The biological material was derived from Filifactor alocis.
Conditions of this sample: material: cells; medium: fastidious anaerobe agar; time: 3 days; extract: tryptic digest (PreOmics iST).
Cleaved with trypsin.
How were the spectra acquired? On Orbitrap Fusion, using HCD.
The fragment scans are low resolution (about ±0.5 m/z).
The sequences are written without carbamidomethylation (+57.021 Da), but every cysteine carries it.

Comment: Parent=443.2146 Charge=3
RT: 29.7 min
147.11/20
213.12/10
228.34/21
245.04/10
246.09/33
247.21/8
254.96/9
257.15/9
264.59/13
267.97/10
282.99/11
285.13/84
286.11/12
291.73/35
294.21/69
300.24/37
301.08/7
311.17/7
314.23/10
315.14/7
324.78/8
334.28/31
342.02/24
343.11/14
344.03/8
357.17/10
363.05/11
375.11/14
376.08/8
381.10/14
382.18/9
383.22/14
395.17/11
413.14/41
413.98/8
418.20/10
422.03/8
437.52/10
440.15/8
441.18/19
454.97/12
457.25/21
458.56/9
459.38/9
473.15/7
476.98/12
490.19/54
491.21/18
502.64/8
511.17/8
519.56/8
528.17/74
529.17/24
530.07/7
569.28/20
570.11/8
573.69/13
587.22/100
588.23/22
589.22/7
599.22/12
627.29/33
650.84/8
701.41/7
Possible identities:
  FHQDVNPDEVK - 99%
Mods: none
Elemental formula: C58H86N16O20
Intensity explained: 55%
Bonds covered: 9 of 10
From protein: Glutamate dehydrogenase (gluD, D6GU59)
Ion assignments:
147.11/20 y(1)
213.12/10 ?
228.34/21 ?
245.04/10 ?
246.09/33 y(2)
247.21/8 ?
254.96/9 ?
257.15/9 ?
264.59/13 b(4)^2+
267.97/10 ?
282.99/11 ?
285.13/84 b(2)
286.11/12 ?
291.73/35 ?
294.21/69 y(5)^2+
300.24/37 ?
301.08/7 ?
311.17/7 ?
314.23/10 b(5)^2+
315.14/7 ?
324.78/8 ?
334.28/31 ?
342.02/24 ?
343.11/14 ?
344.03/8 ?
357.17/10 y(3)-H2O
363.05/11 ?
375.11/14 y(3)
376.08/8 ?
381.10/14 ?
382.18/9 ?
383.22/14 ?
395.17/11 b(3)-H2O
413.14/41 b(3)
413.98/8 b(3) 13C
418.20/10 ?
422.03/8 ?
437.52/10 ?
440.15/8 ?
441.18/19 ?
454.97/12 ?
457.25/21 ?
458.56/9 ?
459.38/9 ?
473.15/7 y(4)-NH3
476.98/12 ?
490.19/54 y(4)
491.21/18 y(4) 13C
502.64/8 ?
511.17/8 b(4)-NH3
519.56/8 ?
528.17/74 b(4)
529.17/24 b(4) 13C
530.07/7 ?
569.28/20 ?
570.11/8 ?
573.69/13 ?
587.22/100 y(5)
588.23/22 y(5) 13C
589.22/7 ?
599.22/12 ?
627.29/33 b(5)
650.84/8 ?
701.41/7 y(6)